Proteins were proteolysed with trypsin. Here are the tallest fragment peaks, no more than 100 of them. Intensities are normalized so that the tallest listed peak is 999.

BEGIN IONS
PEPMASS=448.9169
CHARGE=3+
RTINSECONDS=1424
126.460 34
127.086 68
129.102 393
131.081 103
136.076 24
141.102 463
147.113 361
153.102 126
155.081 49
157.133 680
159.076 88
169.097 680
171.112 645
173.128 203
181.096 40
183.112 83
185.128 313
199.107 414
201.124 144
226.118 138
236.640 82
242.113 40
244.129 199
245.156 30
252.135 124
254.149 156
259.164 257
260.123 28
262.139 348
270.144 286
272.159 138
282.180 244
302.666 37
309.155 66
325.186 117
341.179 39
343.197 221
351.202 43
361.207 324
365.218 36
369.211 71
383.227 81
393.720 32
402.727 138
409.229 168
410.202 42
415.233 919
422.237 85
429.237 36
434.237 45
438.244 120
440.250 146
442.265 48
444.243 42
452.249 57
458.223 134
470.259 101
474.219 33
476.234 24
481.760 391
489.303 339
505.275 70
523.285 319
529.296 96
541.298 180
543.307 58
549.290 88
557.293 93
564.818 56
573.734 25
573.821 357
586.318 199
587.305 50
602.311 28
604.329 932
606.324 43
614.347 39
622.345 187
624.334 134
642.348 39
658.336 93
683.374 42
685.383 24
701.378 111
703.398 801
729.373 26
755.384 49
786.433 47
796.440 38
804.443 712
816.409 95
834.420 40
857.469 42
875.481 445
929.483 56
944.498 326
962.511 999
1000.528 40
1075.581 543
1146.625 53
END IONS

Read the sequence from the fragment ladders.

At charge 3+, a precursor m/z of 448.9169 gives a neutral mass of 1343.729 Da.

y ladder as read from the C-terminus, with water plus a proton (19.018) as the base:
y1 147.113: +128.095 = K
y2 262.139: +115.026 = D
y3 361.207: +99.068 = V
y4 489.303: +128.096 = K
y5 604.329: +115.026 = D
y6 703.398: +99.069 = V
y7 804.443: +101.045 = T
y8 875.481: +71.038 = A
y9 962.511: +87.030 = S
y11 1146.625: +184.114 = perhaps A + L/I (order unknown)
Intact peptide (MH+) less the final y ion: 198.11 = perhaps P + T (order unknown)

b series, read from the N-terminus, beginning at a proton (1.007):
b2 199.107: +198.100 = perhaps P + T (order unknown)
b3 270.144: +71.037 = A
b4 383.227: +113.083 = L/I
b5 470.259: +87.032 = S
b6 541.298: +71.039 = A
b7 642.348: +101.050 = T

So far the sequence reads (198.100 Da)ALSATVDKVDK, with masses in place of the unread parts. Read L as L or I.

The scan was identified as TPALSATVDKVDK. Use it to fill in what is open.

The gap of 198.100 is TP, calculated 198.100.
Calculated mass 1343.730 Da; observed 1343.729 Da.

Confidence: 99%
Peak labels:
m/z 147.113: y1+
m/z 262.139: y2+
m/z 361.207: y3+
m/z 489.303: y4+
m/z 245.156: y4++
m/z 604.329: y5+
m/z 302.666: y5++
m/z 703.398: y6+
m/z 804.443: y7+
m/z 402.727: y7++
m/z 875.481: y8+
m/z 438.244: y8++
m/z 962.511: y9+
m/z 481.760: y9++
m/z 1146.625: y11+
m/z 573.821: y11++
m/z 622.345: y12++
m/z 415.233: y12+++
m/z 199.107: b2+
m/z 270.144: b3+
m/z 383.227: b4+
m/z 470.259: b5+
m/z 541.298: b6+
m/z 642.348: b7+
m/z 129.102: y1-H2O+
m/z 244.129: y2-H2O+
m/z 343.197: y3-H2O+
m/z 236.640: y4-NH3++
m/z 586.318: y5-H2O+
m/z 587.305: y5-NH3+
m/z 685.383: y6-H2O+
m/z 786.433: y7-H2O+
m/z 393.720: y7-H2O++
m/z 857.469: y8-H2O+
m/z 429.237: y8-H2O++
m/z 944.498: y9-H2O+
m/z 529.296: y10-H2O++
m/z 564.818: y11-H2O++
m/z 181.096: b2-H2O+
m/z 252.135: b3-H2O+
m/z 365.218: b4-H2O+
m/z 452.249: b5-H2O+
m/z 523.285: b6-H2O+
m/z 624.334: b7-H2O+
m/z 171.112: a2+
m/z 442.265: a5+
m/z 614.347: a7+
m/z 131.081: int. SA-CO
m/z 141.102: int. PA-CO
m/z 157.133: int. AL-CO
m/z 159.076: int. SA
m/z 169.097: int. PA
m/z 173.128: int. LS-CO
m/z 183.112: int. LS-H2O
m/z 185.128: int. AL
m/z 201.124: int. LS
m/z 242.113: int. SAT-H2O
m/z 254.149: int. ALS-H2O
m/z 260.123: int. SAT
m/z 272.159: int. ALS
m/z 282.180: int. PAL
m/z 369.211: int. PALS
m/z 440.250: int. PALSA
m/z 444.243: int. TVDK
m/z 458.223: int. DKVD